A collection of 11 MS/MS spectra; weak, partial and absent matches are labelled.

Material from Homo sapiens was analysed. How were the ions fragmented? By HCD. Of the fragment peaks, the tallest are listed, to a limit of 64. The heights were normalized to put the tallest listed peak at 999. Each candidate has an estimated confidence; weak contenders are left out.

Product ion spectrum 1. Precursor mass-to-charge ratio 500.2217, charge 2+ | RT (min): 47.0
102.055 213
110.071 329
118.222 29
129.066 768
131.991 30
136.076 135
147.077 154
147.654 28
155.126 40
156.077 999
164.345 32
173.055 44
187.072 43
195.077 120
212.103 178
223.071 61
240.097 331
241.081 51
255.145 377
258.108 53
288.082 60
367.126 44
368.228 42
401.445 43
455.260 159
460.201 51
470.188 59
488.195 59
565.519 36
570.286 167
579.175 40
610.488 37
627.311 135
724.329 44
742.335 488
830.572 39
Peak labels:
m/z 156.077: y1
m/z 255.145: y2
m/z 368.228: y3
m/z 455.260: y4
m/z 570.286: y5
m/z 627.311: y6
m/z 742.335: y7
m/z 258.108: b2
m/z 724.329: y7-H2O
m/z 240.097: b2-H2O
m/z 241.081: b2-NH3
m/z 102.055: a1
m/z 173.055: internal N[Deamidated]G
m/z 288.082: internal N[Deamidated]GD
m/z 110.071: immonium H
Ranking:
* EQN[Deamidated]GDSLVH	firm
Modifications: deamidation on N3; Theoretical neutral mass: 998.4305 Da; Precursor mass error: -1.7 ppm; Taxon: Homo sapiens; Observed mass: 998.429 Da; Order not shown by the fragments: E1-Q2

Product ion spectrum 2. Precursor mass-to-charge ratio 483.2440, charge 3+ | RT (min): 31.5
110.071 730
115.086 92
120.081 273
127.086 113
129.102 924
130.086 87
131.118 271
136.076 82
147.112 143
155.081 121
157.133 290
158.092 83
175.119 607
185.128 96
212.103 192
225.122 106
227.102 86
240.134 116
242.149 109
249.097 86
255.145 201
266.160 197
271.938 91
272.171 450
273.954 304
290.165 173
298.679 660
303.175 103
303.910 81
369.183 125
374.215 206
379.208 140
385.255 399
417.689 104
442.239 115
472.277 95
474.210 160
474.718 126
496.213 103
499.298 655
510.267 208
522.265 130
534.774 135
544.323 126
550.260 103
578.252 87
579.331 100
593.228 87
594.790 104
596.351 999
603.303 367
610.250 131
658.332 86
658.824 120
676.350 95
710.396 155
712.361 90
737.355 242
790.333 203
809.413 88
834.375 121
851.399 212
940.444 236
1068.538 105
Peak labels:
m/z 175.119: y1
m/z 272.171: y2
m/z 385.255: y3
m/z 499.298: y4
m/z 596.351: y5
m/z 298.679: y5++
m/z 710.396: y6
m/z 940.444: y8
m/z 1068.538: y9
m/z 534.774: y9++
m/z 603.303: y10++
m/z 242.149: b2
m/z 379.208: b3
m/z 737.355: b6
m/z 369.183: b6++
m/z 851.399: b7
m/z 158.092: y1-NH3
m/z 255.145: y2-NH3
m/z 290.165: y5-NH3++
m/z 594.790: y10-NH3++
m/z 658.332: y11-H2O++
m/z 658.824: y11-NH3++
m/z 225.122: b2-NH3
m/z 834.375: b7-NH3
m/z 417.689: b7-NH3++
m/z 212.103: internal NP
m/z 266.160: internal HK
m/z 496.213: internal HKDD
m/z 110.071: immonium H
Ranking:
* LQHKDDNPNLPR at M+1	good
Modifications: none; Theoretical neutral mass: 1445.7375 Da; Taxon: Homo sapiens; Observed mass: 1446.710 Da (M+1 peak); Order not shown by the fragments: L1-Q2

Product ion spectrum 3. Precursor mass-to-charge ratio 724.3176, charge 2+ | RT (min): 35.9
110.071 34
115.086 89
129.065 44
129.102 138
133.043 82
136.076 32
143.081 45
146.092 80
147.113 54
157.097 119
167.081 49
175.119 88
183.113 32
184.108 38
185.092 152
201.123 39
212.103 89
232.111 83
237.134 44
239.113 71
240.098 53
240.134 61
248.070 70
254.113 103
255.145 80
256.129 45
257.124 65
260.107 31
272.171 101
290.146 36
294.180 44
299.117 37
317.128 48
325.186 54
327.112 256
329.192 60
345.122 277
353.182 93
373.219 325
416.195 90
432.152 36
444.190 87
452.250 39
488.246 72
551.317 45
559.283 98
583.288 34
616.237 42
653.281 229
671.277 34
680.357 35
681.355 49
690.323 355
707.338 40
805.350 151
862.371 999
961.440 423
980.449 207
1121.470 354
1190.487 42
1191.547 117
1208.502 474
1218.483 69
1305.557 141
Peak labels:
m/z 175.119: y1
m/z 272.171: y2
m/z 373.219: y3
m/z 488.246: y4
m/z 559.283: y5
m/z 690.323: y6
m/z 805.350: y7
m/z 862.371: y8
m/z 961.440: y9
m/z 1121.470: y10
m/z 1208.502: y11
m/z 1305.557: y12
m/z 653.281: y12++
m/z 143.081: b2
m/z 240.134: b3
m/z 255.145: y2-NH3
m/z 1190.487: y11-H2O
m/z 115.086: a2
m/z 129.102: internal VG-CO
m/z 157.097: internal VG
m/z 167.081: internal PS-H2O
m/z 185.092: internal PS
m/z 232.111: internal C[Carbamidomethyl]V-CO
m/z 248.070: internal SC[Carbamidomethyl]
m/z 256.129: internal APS
m/z 260.107: internal C[Carbamidomethyl]V
m/z 317.128: internal C[Carbamidomethyl]VG
m/z 327.112: internal PSC[Carbamidomethyl]-H2O
m/z 345.122: internal PSC[Carbamidomethyl]
m/z 432.152: internal C[Carbamidomethyl]VGD
m/z 444.190: internal PSC[Carbamidomethyl]V
m/z 616.237: internal PSC[Carbamidomethyl]VGD
m/z 133.043: immonium C(cam)
Ranking:
* AAPSC[Carbamidomethyl]VGDMADTPR	firm
Modifications: carbamidomethylation on C5; Theoretical neutral mass: 1446.6231 Da; Precursor mass error: -1.7 ppm; Taxon: Homo sapiens; Observed mass: 1446.621 Da; Order not shown by the fragments: none

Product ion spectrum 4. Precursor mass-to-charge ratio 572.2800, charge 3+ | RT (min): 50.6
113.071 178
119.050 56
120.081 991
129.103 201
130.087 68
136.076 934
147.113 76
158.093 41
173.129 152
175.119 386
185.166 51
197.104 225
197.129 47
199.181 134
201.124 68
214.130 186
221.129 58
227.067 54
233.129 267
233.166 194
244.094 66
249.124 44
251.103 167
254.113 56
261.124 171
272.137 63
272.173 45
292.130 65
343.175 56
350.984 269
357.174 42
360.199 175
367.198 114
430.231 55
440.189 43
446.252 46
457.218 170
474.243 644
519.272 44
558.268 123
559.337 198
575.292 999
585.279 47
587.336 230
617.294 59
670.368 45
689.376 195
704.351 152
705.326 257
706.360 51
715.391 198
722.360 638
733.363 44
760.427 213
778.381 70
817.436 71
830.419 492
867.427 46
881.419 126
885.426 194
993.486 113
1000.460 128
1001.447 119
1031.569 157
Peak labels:
m/z 175.119: y1
m/z 360.199: y3
m/z 575.292: y5
m/z 722.360: y6
m/z 885.426: y7
m/z 1000.460: y8
m/z 214.130: b2
m/z 474.243: b4
m/z 587.336: b5
m/z 715.391: b6
m/z 830.419: b7
m/z 993.486: b8
m/z 158.093: y1-NH3
m/z 272.137: y2-NH3
m/z 343.175: y3-NH3
m/z 558.268: y5-NH3
m/z 704.351: y6-H2O
m/z 705.326: y6-NH3
m/z 867.427: y7-H2O
m/z 197.104: b2-NH3
m/z 457.218: b4-NH3
m/z 446.252: a4
m/z 559.337: a5
m/z 221.129: internal FT-CO
m/z 233.129: internal PY-CO
m/z 244.094: internal QD
m/z 249.124: internal FT
m/z 261.124: internal PY
m/z 617.294: internal PYLQD
m/z 120.081: immonium F
m/z 136.076: immonium Y
Ranking:
* GRPYLQDYFTNANR	good
Modifications: none; Theoretical neutral mass: 1713.8223 Da; Precursor mass error: -2.4 ppm; Taxon: Homo sapiens; Observed mass: 1713.818 Da; Order not shown by the fragments: G1-R2, P3-Y4, T10-N11, A12-N13

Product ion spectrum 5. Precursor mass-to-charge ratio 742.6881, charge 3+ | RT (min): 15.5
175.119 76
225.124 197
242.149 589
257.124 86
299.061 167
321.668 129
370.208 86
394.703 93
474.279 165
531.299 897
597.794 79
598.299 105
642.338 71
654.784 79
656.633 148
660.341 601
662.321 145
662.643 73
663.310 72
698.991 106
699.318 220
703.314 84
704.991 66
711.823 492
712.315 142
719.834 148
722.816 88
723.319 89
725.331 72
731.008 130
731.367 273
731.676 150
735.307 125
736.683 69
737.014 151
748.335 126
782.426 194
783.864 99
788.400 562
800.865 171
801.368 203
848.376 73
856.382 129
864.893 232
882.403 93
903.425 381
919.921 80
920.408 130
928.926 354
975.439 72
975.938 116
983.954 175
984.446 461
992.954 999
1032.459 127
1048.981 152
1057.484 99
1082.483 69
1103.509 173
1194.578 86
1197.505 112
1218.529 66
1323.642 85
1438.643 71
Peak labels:
m/z 474.279: y5
m/z 531.299: y6
m/z 660.341: y7
m/z 731.367: y8
m/z 788.400: y9
m/z 394.703: y9++
m/z 903.425: y10
m/z 1032.459: y11
m/z 1103.509: y12
m/z 1218.529: y13
m/z 722.816: y15++
m/z 800.865: y16++
m/z 864.893: y17++
m/z 928.926: y18++
m/z 992.954: y19++
m/z 704.991: y20+++
m/z 242.149: b2
m/z 370.208: b3
m/z 782.426: b6
m/z 1194.578: b10
m/z 597.794: b10++
m/z 1323.642: b11
m/z 662.321: b11++
m/z 1438.643: b12
m/z 719.834: b12++
m/z 748.335: b13++
m/z 783.864: b14++
m/z 848.376: b15++
m/z 642.338: y7-H2O
m/z 321.668: y7-H2O++
m/z 856.382: y17-NH3++
m/z 919.921: y18-H2O++
m/z 920.408: y18-NH3++
m/z 983.954: y19-H2O++
m/z 984.446: y19-NH3++
m/z 225.124: b2-NH3
m/z 736.683: p-H2O+++
m/z 737.014: p-NH3+++
m/z 257.124: internal QQ
m/z 598.299: b10++ M+1
m/z 723.319: y15++ M+1
m/z 801.368: y16++ M+1
Ranking:
* LQQQQRPEDAEDGAEGGGKRG	firm
Modifications: none; Theoretical neutral mass: 2225.0421 Da; Precursor mass error: +0.2 ppm; Taxon: Homo sapiens; Observed mass: 2225.042 Da; Order not shown by the fragments: P7-E8, G17-G21

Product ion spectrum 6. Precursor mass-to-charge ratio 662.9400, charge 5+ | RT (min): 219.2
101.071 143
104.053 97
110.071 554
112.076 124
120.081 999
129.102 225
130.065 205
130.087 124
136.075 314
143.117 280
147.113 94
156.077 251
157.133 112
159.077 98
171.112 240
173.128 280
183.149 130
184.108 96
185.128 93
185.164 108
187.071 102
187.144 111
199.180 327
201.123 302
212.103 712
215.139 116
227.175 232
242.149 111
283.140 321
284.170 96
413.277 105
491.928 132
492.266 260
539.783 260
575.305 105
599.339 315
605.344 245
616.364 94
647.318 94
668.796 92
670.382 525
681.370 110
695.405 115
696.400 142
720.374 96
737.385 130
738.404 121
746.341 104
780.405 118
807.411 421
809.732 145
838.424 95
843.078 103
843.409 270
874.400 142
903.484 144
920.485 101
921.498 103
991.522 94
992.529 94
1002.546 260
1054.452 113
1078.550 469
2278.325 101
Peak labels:
m/z 147.113: y1
m/z 284.170: y2
m/z 492.266: y4
m/z 605.344: y5
m/z 720.374: y6
m/z 807.411: y7
m/z 920.485: y8
m/z 991.522: y9
m/z 1078.550: y10
m/z 539.783: y10++
m/z 737.385: y14++
m/z 491.928: y14+++
m/z 809.732: y23+++
m/z 843.409: y24+++
m/z 413.277: b4
m/z 599.339: b6
m/z 670.382: b7
m/z 129.102: y1-H2O
m/z 130.087: y1-NH3
m/z 242.149: internal AVA
m/z 283.140: internal PNA
m/z 104.053: immonium M
m/z 110.071: immonium H
m/z 992.529: y9 M+1
Ranking:
* GKKVADALTN[Deamidated]AVAHVDDMPNALSALSDLHAHK	fair
* GKKVADALTNAVAHVDDMPNALSALSDLHAHK at M+1	speculative
Taxon: Homo sapiens; Observed mass: 3309.664 Da

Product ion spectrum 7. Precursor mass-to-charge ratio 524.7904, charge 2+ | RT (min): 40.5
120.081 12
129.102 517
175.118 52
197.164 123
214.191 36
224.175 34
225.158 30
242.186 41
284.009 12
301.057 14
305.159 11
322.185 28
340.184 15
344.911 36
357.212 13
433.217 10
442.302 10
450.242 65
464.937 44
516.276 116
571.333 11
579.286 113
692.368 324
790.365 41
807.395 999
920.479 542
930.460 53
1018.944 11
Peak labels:
m/z 175.118: y1
m/z 322.185: y2
m/z 450.242: y3
m/z 579.286: y4
m/z 692.368: y5
m/z 807.395: y6
m/z 920.479: y7
m/z 242.186: b2
m/z 357.212: b3
m/z 305.159: y2-NH3
m/z 433.217: y3-NH3
m/z 790.365: y6-NH3
m/z 224.175: b2-H2O
m/z 225.158: b2-NH3
m/z 340.184: b3-NH3
m/z 214.191: a2
m/z 516.276: p-NH3++
m/z 120.081: immonium F
Ranking:
* KIDLEQFR	firm
Modifications: none; Theoretical neutral mass: 1047.5713 Da; Precursor mass error: -4.8 ppm; Taxon: Homo sapiens; Observed mass: 1047.566 Da; Order not shown by the fragments: none

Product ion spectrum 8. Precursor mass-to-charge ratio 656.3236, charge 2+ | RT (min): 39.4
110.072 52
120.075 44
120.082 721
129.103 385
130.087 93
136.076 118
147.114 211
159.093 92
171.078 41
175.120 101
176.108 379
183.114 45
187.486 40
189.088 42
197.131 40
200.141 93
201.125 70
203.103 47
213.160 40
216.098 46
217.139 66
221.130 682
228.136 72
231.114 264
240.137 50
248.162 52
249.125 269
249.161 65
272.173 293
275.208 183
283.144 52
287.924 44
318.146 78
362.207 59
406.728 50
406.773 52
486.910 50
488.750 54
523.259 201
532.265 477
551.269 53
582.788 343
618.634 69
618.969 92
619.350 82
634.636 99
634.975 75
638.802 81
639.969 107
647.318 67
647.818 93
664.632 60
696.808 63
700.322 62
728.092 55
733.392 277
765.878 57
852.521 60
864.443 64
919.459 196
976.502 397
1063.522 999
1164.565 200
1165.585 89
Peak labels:
m/z 147.114: y1
m/z 275.208: y2
m/z 619.350: y5
m/z 733.392: y6
m/z 919.459: y7
m/z 976.502: y8
m/z 488.750: y8++
m/z 1063.522: y9
m/z 532.265: y9++
m/z 1164.565: y10
m/z 582.788: y10++
m/z 249.125: b2
m/z 129.103: y1-H2O
m/z 130.087: y1-NH3
m/z 523.259: y9-H2O++
m/z 231.114: b2-H2O
m/z 318.146: b3-H2O
m/z 221.130: a2
m/z 647.318: p-H2O++
m/z 647.818: p-NH3++
m/z 171.078: internal TS-H2O
m/z 189.088: internal TS
m/z 216.098: internal NT
m/z 120.082: immonium F
m/z 159.093: immonium W
Ranking:
* FTSGWNNTEKK	firm
Modifications: none; Theoretical neutral mass: 1310.6255 Da; Precursor mass error: +5.4 ppm; Taxon: Homo sapiens; Observed mass: 1310.633 Da; Order not shown by the fragments: N7-E9

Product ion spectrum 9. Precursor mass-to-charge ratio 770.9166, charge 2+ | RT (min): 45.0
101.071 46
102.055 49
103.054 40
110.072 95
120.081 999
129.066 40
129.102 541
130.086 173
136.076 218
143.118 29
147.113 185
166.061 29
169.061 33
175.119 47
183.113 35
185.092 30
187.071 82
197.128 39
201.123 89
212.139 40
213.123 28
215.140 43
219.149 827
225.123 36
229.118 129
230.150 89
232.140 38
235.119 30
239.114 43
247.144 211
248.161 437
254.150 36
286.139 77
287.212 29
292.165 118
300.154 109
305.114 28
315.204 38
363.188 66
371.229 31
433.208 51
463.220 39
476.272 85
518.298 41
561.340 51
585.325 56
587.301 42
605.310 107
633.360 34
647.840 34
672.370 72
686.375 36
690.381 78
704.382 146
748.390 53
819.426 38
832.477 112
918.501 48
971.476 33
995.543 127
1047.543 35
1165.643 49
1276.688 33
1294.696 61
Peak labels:
m/z 147.113: y1
m/z 248.161: y2
m/z 363.188: y3
m/z 476.272: y4
m/z 605.310: y5
m/z 704.382: y6
m/z 832.477: y7
m/z 995.543: y8
m/z 1165.643: y10
m/z 1294.696: y11
m/z 247.144: b2
m/z 433.208: b4
m/z 129.102: y1-H2O
m/z 130.086: y1-NH3
m/z 230.150: y2-H2O
m/z 587.301: y5-H2O
m/z 686.375: y6-H2O
m/z 1276.688: y11-H2O
m/z 918.501: b8-H2O
m/z 1047.543: b9-H2O
m/z 219.149: a2
m/z 169.061: internal EG-H2O
m/z 187.071: internal EG
m/z 201.123: internal VE-CO
m/z 229.118: internal VE
m/z 286.139: internal VEG
m/z 292.165: internal YK
m/z 300.154: internal EGI
m/z 463.220: internal EGIY
m/z 102.055: immonium E
m/z 120.081: immonium F
m/z 136.076: immonium Y
Ranking:
* FVEGIYKVEIDTK	firm
Modifications: none; Theoretical neutral mass: 1539.8185 Da; Precursor mass error: +0.1 ppm; Taxon: Homo sapiens; Observed mass: 1539.819 Da; Order not shown by the fragments: F1-V2

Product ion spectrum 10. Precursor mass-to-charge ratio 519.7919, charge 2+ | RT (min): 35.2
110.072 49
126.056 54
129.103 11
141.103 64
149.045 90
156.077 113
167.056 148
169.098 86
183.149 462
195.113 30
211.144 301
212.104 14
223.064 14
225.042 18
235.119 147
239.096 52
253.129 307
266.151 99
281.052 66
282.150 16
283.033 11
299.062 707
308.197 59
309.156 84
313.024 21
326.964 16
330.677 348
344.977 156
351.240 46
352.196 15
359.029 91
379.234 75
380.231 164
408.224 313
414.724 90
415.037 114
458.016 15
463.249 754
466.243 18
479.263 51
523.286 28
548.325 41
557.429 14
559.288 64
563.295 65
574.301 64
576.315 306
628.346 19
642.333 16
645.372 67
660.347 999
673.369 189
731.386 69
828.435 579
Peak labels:
m/z 156.077: y1
m/z 253.129: y2
m/z 352.196: y3
m/z 466.243: y4
m/z 563.295: y5
m/z 282.150: y5++
m/z 660.347: y6
m/z 330.677: y6++
m/z 731.386: y7
m/z 828.435: y8
m/z 414.724: y8++
m/z 463.249: y9++
m/z 211.144: b2
m/z 308.197: b3
m/z 379.234: b4
m/z 235.119: y2-H2O
m/z 183.149: a2
m/z 351.240: a4
m/z 141.103: internal PA-CO
m/z 169.098: internal PA
m/z 195.113: internal PP
m/z 212.104: internal PN
m/z 266.151: internal PPA
m/z 309.156: internal PPN
m/z 408.224: internal PPNV
m/z 574.301: internal PPAPPN
m/z 576.315: internal PAPPNV
m/z 110.072: immonium H
Ranking:
* LPPAPPNVPH	firm
Modifications: none; Theoretical neutral mass: 1037.5658 Da; Precursor mass error: +3.3 ppm; Taxon: Homo sapiens; Observed mass: 1037.569 Da; Order not shown by the fragments: none

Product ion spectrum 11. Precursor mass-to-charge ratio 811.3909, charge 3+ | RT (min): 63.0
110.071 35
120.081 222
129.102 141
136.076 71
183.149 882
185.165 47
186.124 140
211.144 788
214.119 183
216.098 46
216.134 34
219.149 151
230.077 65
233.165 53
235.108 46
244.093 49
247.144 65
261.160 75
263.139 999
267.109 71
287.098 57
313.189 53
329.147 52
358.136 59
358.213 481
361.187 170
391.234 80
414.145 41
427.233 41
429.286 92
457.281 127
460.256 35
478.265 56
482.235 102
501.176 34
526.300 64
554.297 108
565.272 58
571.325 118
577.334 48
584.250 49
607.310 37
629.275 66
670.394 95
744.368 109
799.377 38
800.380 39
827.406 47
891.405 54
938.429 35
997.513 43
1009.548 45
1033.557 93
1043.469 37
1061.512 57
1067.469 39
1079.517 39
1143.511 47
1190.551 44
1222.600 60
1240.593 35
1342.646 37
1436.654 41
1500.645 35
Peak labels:
m/z 263.139: y2
m/z 391.234: y3
m/z 478.265: y4
m/z 607.310: y5
m/z 744.368: y6
m/z 891.405: y7
m/z 1061.512: y9
m/z 1190.551: y10
m/z 211.144: b2
m/z 358.213: b3
m/z 457.281: b4
m/z 571.325: b5
m/z 670.394: b6
m/z 460.256: y4-H2O
m/z 827.406: y7-CH4SO
m/z 997.513: y9-CH4SO
m/z 1240.593: y11-CH4SO
m/z 554.297: b5-NH3
m/z 183.149: a2
m/z 429.286: a4
m/z 186.124: internal VN-CO
m/z 214.119: internal VN
m/z 216.098: internal TN
m/z 216.134: internal SK
m/z 219.149: internal FV-CO
m/z 230.077: internal ND
m/z 233.165: internal LF-CO
m/z 244.093: internal DQ
m/z 247.144: internal FV
m/z 261.160: internal LF
m/z 267.109: internal HE
m/z 313.189: internal VNV
m/z 329.147: internal VND
m/z 358.136: internal NDQ
m/z 361.187: internal FVN
m/z 414.145: internal M[Oxidation]HE
m/z 427.233: internal VNVN
m/z 482.235: internal HESK
m/z 501.176: internal M[Oxidation]HES
m/z 110.071: immonium H
m/z 120.081: immonium F
Ranking:
* PLFVNVNDQTNEGIM[Oxidation]HESKPF	firm
Modifications: oxidation on M15; Theoretical neutral mass: 2431.1478 Da; Precursor mass error: +1.3 ppm; Taxon: Homo sapiens; Observed mass: 2431.151 Da; Order not shown by the fragments: P1-L2, N7-N11, G13-I14, P20-F21